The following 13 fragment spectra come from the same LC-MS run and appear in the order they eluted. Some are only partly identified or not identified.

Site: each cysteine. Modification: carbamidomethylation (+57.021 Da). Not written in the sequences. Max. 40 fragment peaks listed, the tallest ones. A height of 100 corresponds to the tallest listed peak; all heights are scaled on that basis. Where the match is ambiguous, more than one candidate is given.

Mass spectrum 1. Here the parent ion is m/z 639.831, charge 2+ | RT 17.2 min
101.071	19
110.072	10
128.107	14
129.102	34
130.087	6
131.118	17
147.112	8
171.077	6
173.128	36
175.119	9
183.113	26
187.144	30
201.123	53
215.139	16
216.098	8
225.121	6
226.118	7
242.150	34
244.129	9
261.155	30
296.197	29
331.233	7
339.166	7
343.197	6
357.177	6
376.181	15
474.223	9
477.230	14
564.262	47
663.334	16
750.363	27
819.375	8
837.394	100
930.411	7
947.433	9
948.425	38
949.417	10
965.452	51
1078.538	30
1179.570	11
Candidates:
- VTIQSSVSTDNK	near certain
Modifications: none | Calculated mass: 1277.6463 Da | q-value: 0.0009
Ion assignments:
101.071	19	Imm-Q
110.072	10	n/a
128.107	14	n/a
129.102	34	y1-H2O
130.087	6	y1-NH3
131.118	17	n/a
147.112	8	y1
171.077	6	n/a
173.128	36	a2
175.119	9	n/a
183.113	26	b2-H2O
187.144	30	int TI-CO
201.123	53	b2
215.139	16	int TI
216.098	8	int QS
225.121	6	n/a
226.118	7	n/a
242.150	34	int IQ
244.129	9	y2-NH3
261.155	30	y2
296.197	29	b3-H2O
331.233	7	n/a
339.166	7	n/a
343.197	6	int TIQ
357.177	6	n/a
376.181	15	y3
474.223	9	y9-H2O²⁺
477.230	14	y4
564.262	47	y5
663.334	16	y6
750.363	27	y7
819.375	8	n/a
837.394	100	y8
930.411	7	n/a
947.433	9	y9-H2O
948.425	38	y9-NH3
949.417	10	n/a
965.452	51	y9
1078.538	30	y10
1179.570	11	n/a

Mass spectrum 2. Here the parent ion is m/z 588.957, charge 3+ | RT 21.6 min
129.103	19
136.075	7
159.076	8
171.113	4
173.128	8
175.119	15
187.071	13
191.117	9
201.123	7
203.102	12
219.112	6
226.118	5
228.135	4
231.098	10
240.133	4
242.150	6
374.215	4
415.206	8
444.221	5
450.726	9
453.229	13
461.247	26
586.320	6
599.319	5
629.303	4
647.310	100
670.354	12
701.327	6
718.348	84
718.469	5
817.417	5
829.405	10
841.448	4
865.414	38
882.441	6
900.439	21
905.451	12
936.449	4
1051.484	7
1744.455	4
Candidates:
- TEKNLQDAFAGESQAR	near certain
Modifications: none | Calculated mass: 1763.8438 Da | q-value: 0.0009
Ion assignments:
129.103	19	n/a
136.075	7	n/a
159.076	8	int DA-CO
171.113	4	n/a
173.128	8	n/a
175.119	15	y1
187.071	13	int DA
191.117	9	int AF-CO
201.123	7	n/a
203.102	12	a2
219.112	6	int AF
226.118	5	n/a
228.135	4	int NL
231.098	10	b2
240.133	4	n/a
242.150	6	int LQ
374.215	4	y3
415.206	8	b7²⁺
444.221	5	y4-NH3
450.726	9	b8²⁺
453.229	13	n/a
461.247	26	y4
586.320	6	b5
599.319	5	n/a
629.303	4	y6-H2O
647.310	100	y6
670.354	12	n/a
701.327	6	y7-NH3
718.348	84	y7
718.469	5	n/a
817.417	5	n/a
829.405	10	b7
841.448	4	n/a
865.414	38	y8
882.441	6	b8-H2O
900.439	21	b8
905.451	12	n/a
936.449	4	y9
1051.484	7	y10
1744.455	4	n/a

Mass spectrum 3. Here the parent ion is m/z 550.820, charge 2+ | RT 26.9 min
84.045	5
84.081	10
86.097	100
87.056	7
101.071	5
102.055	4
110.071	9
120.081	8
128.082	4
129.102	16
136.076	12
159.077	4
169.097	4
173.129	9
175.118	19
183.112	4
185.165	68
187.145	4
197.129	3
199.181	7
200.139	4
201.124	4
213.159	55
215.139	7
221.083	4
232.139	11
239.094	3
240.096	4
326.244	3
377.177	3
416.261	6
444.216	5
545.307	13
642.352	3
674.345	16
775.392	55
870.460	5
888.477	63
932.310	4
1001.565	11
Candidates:
- VLLTEEQLR	near certain
Modifications: none | Calculated mass: 1099.6237 Da | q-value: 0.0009
Ion assignments:
84.045	5	Imm-E-H2O
84.081	10	n/a
86.097	100	Imm-L/I
87.056	7	n/a
101.071	5	Imm-Q
102.055	4	Imm-E
110.071	9	n/a
120.081	8	n/a
128.082	4	n/a
129.102	16	n/a
136.076	12	n/a
159.077	4	n/a
169.097	4	n/a
173.129	9	n/a
175.118	19	y1
183.112	4	n/a
185.165	68	a2
187.145	4	int LT-CO
197.129	3	int LT-H2O
199.181	7	n/a
200.139	4	n/a
201.124	4	n/a
213.159	55	b2
215.139	7	int LT
221.083	4	n/a
232.139	11	n/a
239.094	3	n/a
240.096	4	n/a
326.244	3	b3
377.177	3	n/a
416.261	6	y3
444.216	5	n/a
545.307	13	y4
642.352	3	n/a
674.345	16	y5
775.392	55	y6
870.460	5	y7-H2O
888.477	63	y7
932.310	4	n/a
1001.565	11	y8

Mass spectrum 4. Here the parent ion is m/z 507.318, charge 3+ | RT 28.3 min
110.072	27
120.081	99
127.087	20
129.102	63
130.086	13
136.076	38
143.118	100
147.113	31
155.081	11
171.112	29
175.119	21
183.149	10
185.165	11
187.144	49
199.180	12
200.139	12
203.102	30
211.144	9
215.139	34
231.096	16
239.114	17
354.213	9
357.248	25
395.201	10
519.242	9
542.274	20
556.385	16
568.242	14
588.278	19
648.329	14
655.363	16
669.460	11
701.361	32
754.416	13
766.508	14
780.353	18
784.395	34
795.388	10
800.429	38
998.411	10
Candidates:
- GPNIKPFPLAKPLK	very likely
Modifications: none | Calculated mass: 1518.9286 Da | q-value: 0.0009
Ion assignments:
110.072	27	n/a
120.081	99	Imm-F
127.087	20	a2
129.102	63	y1-H2O
130.086	13	y1-NH3
136.076	38	n/a
143.118	100	n/a
147.113	31	y1
155.081	11	b2
171.112	29	n/a
175.119	21	n/a
183.149	10	n/a
185.165	11	n/a
187.144	49	n/a
199.180	12	n/a
200.139	12	n/a
203.102	30	n/a
211.144	9	n/a
215.139	34	n/a
231.096	16	n/a
239.114	17	n/a
354.213	9	n/a
357.248	25	y3
395.201	10	n/a
519.242	9	n/a
542.274	20	n/a
556.385	16	y5
568.242	14	n/a
588.278	19	n/a
648.329	14	n/a
655.363	16	n/a
669.460	11	y6
701.361	32	n/a
754.416	13	b7
766.508	14	y7
780.353	18	n/a
784.395	34	n/a
795.388	10	n/a
800.429	38	n/a
998.411	10	n/a

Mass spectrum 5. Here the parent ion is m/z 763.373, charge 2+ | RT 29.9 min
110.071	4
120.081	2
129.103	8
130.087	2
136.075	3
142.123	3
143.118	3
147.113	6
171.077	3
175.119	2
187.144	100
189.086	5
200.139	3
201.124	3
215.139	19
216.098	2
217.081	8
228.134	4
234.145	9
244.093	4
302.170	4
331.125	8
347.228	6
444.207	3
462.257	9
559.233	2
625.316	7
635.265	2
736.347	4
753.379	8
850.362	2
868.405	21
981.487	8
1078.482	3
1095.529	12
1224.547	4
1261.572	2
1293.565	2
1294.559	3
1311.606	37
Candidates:
- TISENLDQYDLSK	near certain
Modifications: none | Calculated mass: 1524.7308 Da | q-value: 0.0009
Ion assignments:
110.071	4	n/a
120.081	2	n/a
129.103	8	y1-H2O
130.087	2	y1-NH3
136.075	3	Imm-Y
142.123	3	n/a
143.118	3	n/a
147.113	6	y1
171.077	3	n/a
175.119	2	n/a
187.144	100	a2
189.086	5	int SE-CO
200.139	3	int NL-CO
201.124	3	int IS
215.139	19	b2
216.098	2	int EN-CO
217.081	8	int SE
228.134	4	int NL
234.145	9	y2
244.093	4	int EN
302.170	4	b3
331.125	8	int SEN
347.228	6	y3
444.207	3	int ISEN
462.257	9	y4
559.233	2	n/a
625.316	7	y5
635.265	2	n/a
736.347	4	y6-NH3
753.379	8	y6
850.362	2	n/a
868.405	21	y7
981.487	8	y8
1078.482	3	n/a
1095.529	12	y9
1224.547	4	n/a
1261.572	2	n/a
1293.565	2	n/a
1294.559	3	n/a
1311.606	37	y11

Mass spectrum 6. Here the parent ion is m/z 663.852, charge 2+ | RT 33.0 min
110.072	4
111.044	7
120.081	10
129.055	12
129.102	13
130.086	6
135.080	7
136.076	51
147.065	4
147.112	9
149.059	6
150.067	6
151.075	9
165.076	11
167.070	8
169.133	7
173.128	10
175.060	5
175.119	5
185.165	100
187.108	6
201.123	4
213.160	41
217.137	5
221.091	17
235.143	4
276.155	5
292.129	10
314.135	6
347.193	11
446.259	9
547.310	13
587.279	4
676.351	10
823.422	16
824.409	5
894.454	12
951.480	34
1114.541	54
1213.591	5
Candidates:
- IVYGAFETVAEK	near certain
Modifications: none | Calculated mass: 1325.6867 Da | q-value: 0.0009
Ion assignments:
110.072	4	n/a
111.044	7	n/a
120.081	10	Imm-F
129.055	12	n/a
129.102	13	y1-H2O
130.086	6	y1-NH3
135.080	7	n/a
136.076	51	Imm-Y
147.065	4	n/a
147.112	9	y1
149.059	6	n/a
150.067	6	n/a
151.075	9	n/a
165.076	11	n/a
167.070	8	n/a
169.133	7	n/a
173.128	10	int TV-CO
175.060	5	n/a
175.119	5	n/a
185.165	100	a2
187.108	6	n/a
201.123	4	int TV
213.160	41	b2
217.137	5	n/a
221.091	17	int YG
235.143	4	n/a
276.155	5	y2
292.129	10	int YGA
314.135	6	n/a
347.193	11	y3
446.259	9	y4
547.310	13	y5
587.279	4	n/a
676.351	10	y6
823.422	16	y7
824.409	5	n/a
894.454	12	y8
951.480	34	y9
1114.541	54	y10
1213.591	5	n/a

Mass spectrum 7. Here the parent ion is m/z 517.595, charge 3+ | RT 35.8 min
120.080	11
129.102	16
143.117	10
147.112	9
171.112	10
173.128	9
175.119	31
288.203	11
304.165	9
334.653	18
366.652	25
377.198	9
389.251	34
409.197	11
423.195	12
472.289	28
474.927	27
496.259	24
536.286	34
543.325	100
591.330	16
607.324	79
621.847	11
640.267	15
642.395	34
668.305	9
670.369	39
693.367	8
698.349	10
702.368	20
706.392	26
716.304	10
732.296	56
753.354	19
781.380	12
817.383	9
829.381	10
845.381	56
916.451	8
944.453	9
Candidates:
- M[Oxidation]PSRDELVAM[Oxidation]TLR	near certain
Modifications: oxidation on M1 and oxidation on M10 | Calculated mass: 1549.7592 Da | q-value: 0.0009
Ion assignments:
120.080	11	n/a
129.102	16	n/a
143.117	10	int VA-CO
147.112	9	n/a
171.112	10	int VA
173.128	9	n/a
175.119	31	y1
288.203	11	y2
304.165	9	y5²⁺
334.653	18	n/a
366.652	25	b6²⁺
377.198	9	n/a
389.251	34	y3
409.197	11	n/a
423.195	12	b7²⁺
472.289	28	y4-CH4SO
474.927	27	n/a
496.259	24	precursor-CH4SO³⁺
536.286	34	y4
543.325	100	y5-CH4SO
591.330	16	n/a
607.324	79	y5
621.847	11	n/a
640.267	15	n/a
642.395	34	y6-CH4SO
668.305	9	n/a
670.369	39	y12-CH4SO²⁺
693.367	8	y12-H2O²⁺
698.349	10	int PSRDEL
702.368	20	y12²⁺
706.392	26	y6
716.304	10	n/a
732.296	56	b6
753.354	19	n/a
781.380	12	b7-CH4SO
817.383	9	a7
829.381	10	n/a
845.381	56	b7
916.451	8	a8
944.453	9	b8

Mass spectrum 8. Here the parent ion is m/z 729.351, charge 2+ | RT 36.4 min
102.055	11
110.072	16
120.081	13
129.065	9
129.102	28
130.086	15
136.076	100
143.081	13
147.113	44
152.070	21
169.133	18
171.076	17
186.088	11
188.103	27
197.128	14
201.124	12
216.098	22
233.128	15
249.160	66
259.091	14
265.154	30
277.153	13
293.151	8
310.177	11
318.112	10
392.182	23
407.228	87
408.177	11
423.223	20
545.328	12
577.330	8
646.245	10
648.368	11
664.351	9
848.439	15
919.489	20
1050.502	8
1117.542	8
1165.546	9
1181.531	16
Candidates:
- YIDM[Oxidation]AAEAGIPYK	near certain
Modifications: oxidation on M4 | Calculated mass: 1456.6908 Da | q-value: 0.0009
Ion assignments:
102.055	11	Imm-E
110.072	16	n/a
120.081	13	n/a
129.065	9	int AG
129.102	28	y1-H2O
130.086	15	y1-NH3
136.076	100	Imm-Y
143.081	13	int AA
147.113	44	y1
152.070	21	n/a
169.133	18	n/a
171.076	17	n/a
186.088	11	n/a
188.103	27	n/a
197.128	14	n/a
201.124	12	n/a
216.098	22	n/a
233.128	15	n/a
249.160	66	a2
259.091	14	n/a
265.154	30	n/a
277.153	13	b2
293.151	8	y2-NH3
310.177	11	y2
318.112	10	n/a
392.182	23	b3
407.228	87	y3
408.177	11	n/a
423.223	20	n/a
545.328	12	n/a
577.330	8	y5
646.245	10	n/a
648.368	11	y6
664.351	9	n/a
848.439	15	y8
919.489	20	y9
1050.502	8	n/a
1117.542	8	y11-CH4SO
1165.546	9	n/a
1181.531	16	y11

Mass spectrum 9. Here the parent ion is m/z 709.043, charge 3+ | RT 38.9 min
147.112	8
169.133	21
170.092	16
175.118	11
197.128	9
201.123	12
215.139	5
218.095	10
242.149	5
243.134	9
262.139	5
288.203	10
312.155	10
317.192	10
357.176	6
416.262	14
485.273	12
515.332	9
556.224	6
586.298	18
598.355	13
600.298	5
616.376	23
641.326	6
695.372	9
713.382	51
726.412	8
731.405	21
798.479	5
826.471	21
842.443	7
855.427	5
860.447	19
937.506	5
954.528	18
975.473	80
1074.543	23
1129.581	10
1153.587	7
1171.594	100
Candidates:
- DLKIDAGLQPVDEDTVVAAR	near certain
Modifications: none | Calculated mass: 2124.1063 Da | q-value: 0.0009
Ion assignments:
147.112	8	n/a
169.133	21	int PV-CO
170.092	16	n/a
175.118	11	y1
197.128	9	int PV
201.123	12	a2
215.139	5	n/a
218.095	10	n/a
242.149	5	int LQ
243.134	9	n/a
262.139	5	n/a
288.203	10	n/a
312.155	10	int PVD
317.192	10	y3
357.176	6	int IDAG
416.262	14	y4
485.273	12	n/a
515.332	9	y5
556.224	6	int PVDED
586.298	18	y11²⁺
598.355	13	n/a
600.298	5	n/a
616.376	23	y6
641.326	6	y12-H2O²⁺
695.372	9	b7-H2O
713.382	51	b7
726.412	8	n/a
731.405	21	y7
798.479	5	n/a
826.471	21	b8
842.443	7	y8-H2O
855.427	5	b16²⁺
860.447	19	y8
937.506	5	b9-NH3
954.528	18	b9
975.473	80	y9
1074.543	23	y10
1129.581	10	n/a
1153.587	7	y11-H2O
1171.594	100	y11

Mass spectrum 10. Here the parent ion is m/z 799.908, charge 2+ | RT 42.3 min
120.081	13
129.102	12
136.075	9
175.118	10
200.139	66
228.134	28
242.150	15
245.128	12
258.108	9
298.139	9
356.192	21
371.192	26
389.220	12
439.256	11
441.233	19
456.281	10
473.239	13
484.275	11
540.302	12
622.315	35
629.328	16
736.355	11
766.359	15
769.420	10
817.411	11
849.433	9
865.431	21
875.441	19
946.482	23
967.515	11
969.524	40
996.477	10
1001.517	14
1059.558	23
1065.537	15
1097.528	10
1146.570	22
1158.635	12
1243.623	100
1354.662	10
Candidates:
- NIQPPAEIEEVMTK	very likely
Modifications: none | Calculated mass: 1597.8022 Da | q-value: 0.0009
Ion assignments:
120.081	13	n/a
129.102	12	y1-H2O
136.075	9	n/a
175.118	10	n/a
200.139	66	a2
228.134	28	b2
242.150	15	n/a
245.128	12	n/a
258.108	9	n/a
298.139	9	int PAE
356.192	21	b3
371.192	26	n/a
389.220	12	n/a
439.256	11	n/a
441.233	19	n/a
456.281	10	n/a
473.239	13	n/a
484.275	11	n/a
540.302	12	n/a
622.315	35	y11²⁺
629.328	16	n/a
736.355	11	y6
766.359	15	n/a
769.420	10	n/a
817.411	11	n/a
849.433	9	y7
865.431	21	n/a
875.441	19	n/a
946.482	23	n/a
967.515	11	n/a
969.524	40	n/a
996.477	10	n/a
1001.517	14	n/a
1059.558	23	n/a
1065.537	15	n/a
1097.528	10	n/a
1146.570	22	y10
1158.635	12	n/a
1243.623	100	y11
1354.662	10	y12-NH3

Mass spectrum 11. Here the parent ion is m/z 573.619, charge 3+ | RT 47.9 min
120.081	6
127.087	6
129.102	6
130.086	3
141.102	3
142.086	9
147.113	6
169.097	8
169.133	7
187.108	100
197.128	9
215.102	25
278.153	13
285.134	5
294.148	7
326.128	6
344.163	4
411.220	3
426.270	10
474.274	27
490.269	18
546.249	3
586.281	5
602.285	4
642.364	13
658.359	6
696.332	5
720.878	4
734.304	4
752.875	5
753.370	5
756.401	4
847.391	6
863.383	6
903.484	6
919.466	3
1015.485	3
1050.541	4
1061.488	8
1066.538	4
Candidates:
- DVIGM[Oxidation]HFFNPAPVMK	likely
- DVIGMHFFNPAPVM[Oxidation]K	long shot
Ion assignments (top candidate):
120.081	6	Imm-F
127.087	6	n/a
129.102	6	y1-H2O
130.086	3	y1-NH3
141.102	3	int PA-CO
142.086	9	n/a
147.113	6	y1
169.097	8	int PA
169.133	7	int PV-CO
187.108	100	a2
197.128	9	int PV
215.102	25	b2
278.153	13	y2
285.134	5	int HF
294.148	7	n/a
326.128	6	n/a
344.163	4	n/a
411.220	3	n/a
426.270	10	n/a
474.274	27	y4
490.269	18	n/a
546.249	3	int HFFN
586.281	5	n/a
602.285	4	n/a
642.364	13	y6
658.359	6	n/a
696.332	5	y12²⁺
720.878	4	y13-CH4SO²⁺
734.304	4	n/a
752.875	5	y13²⁺
753.370	5	y13²⁺ iso1
756.401	4	y7
847.391	6	n/a
863.383	6	n/a
903.484	6	n/a
919.466	3	n/a
1015.485	3	n/a
1050.541	4	y9
1061.488	8	n/a
1066.538	4	n/a

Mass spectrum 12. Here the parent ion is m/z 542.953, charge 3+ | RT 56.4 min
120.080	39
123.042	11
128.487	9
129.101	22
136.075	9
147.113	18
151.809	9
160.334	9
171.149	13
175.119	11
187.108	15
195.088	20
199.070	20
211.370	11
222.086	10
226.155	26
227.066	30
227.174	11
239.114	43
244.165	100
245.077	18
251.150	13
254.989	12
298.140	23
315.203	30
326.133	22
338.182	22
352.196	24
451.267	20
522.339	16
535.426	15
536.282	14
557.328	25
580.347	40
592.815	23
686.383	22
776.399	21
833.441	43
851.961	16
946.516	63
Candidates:
- EDVVTHLFEEIAPK	near certain
Modifications: none | Calculated mass: 1625.8301 Da | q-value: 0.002
Ion assignments:
120.080	39	Imm-F
123.042	11	n/a
128.487	9	n/a
129.101	22	y1-H2O
136.075	9	n/a
147.113	18	y1
151.809	9	n/a
160.334	9	n/a
171.149	13	n/a
175.119	11	n/a
187.108	15	n/a
195.088	20	n/a
199.070	20	n/a
211.370	11	n/a
222.086	10	n/a
226.155	26	y2-H2O
227.066	30	b2-H2O
227.174	11	n/a
239.114	43	int TH
244.165	100	y2
245.077	18	b2
251.150	13	int HL
254.989	12	n/a
298.140	23	n/a
315.203	30	y3
326.133	22	b3-H2O
338.182	22	int VTH
352.196	24	int THL
451.267	20	int VTHL
522.339	16	n/a
535.426	15	n/a
536.282	14	n/a
557.328	25	y5
580.347	40	n/a
592.815	23	y10²⁺
686.383	22	n/a
776.399	21	b7-H2O
833.441	43	y7
851.961	16	n/a
946.516	63	y8

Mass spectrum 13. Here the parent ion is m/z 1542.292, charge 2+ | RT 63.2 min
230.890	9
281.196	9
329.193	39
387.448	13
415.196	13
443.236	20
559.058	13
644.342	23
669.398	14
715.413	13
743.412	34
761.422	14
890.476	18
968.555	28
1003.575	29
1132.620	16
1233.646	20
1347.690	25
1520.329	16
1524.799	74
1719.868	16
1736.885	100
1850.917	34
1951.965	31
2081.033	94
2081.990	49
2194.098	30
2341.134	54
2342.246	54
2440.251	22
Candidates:
- TKDLWVFIETNPDGSAQNVGLELLNPGR	very likely
Modifications: none | Calculated mass: 3082.5724 Da | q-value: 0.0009
Ion assignments:
230.890	9	n/a
281.196	9	n/a
329.193	39	y3
387.448	13	n/a
415.196	13	int DLW
443.236	20	y4
559.058	13	n/a
644.342	23	b5
669.398	14	y6
715.413	13	a6
743.412	34	b6
761.422	14	n/a
890.476	18	b7
968.555	28	y9
1003.575	29	b8
1132.620	16	b9
1233.646	20	b10
1347.690	25	b11
1520.329	16	n/a
1524.799	74	y15
1719.868	16	y17-NH3
1736.885	100	y17
1850.917	34	y18
1951.965	31	y19
2081.033	94	y20
2081.990	49	n/a
2194.098	30	y21
2341.134	54	y22
2342.246	54	n/a
2440.251	22	y23

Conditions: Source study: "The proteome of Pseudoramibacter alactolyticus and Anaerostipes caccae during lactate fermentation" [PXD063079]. Species listed for the study: Anaerostipes caccae and Pseudoramibacter alactolyticus. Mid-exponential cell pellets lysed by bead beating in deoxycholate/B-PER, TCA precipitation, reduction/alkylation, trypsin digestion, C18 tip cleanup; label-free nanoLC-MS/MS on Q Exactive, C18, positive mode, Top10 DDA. Conditions of this sample: material: cells; time: mid-exponential phase. Proteins were digested with trypsin. Data were collected with HCD fragmentation on Q Exactive.